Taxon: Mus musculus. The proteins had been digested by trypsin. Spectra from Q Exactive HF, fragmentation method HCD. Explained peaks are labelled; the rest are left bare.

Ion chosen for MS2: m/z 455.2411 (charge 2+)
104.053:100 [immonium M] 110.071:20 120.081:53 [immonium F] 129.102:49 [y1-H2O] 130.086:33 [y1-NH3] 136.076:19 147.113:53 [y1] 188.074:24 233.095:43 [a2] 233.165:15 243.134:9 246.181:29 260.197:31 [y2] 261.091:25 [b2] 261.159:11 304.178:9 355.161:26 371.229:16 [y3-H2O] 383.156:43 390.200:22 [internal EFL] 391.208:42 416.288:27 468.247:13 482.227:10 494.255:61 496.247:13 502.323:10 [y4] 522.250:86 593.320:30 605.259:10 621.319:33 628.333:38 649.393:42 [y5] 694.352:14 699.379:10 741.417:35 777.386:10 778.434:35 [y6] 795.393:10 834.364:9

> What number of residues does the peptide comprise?
7 amino acid residues.

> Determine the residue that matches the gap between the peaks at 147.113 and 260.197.
Gap: 113.084 | Match: leucine or isoleucine (L/I) | Residue mass: 113.084

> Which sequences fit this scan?
MEFLELK [firm]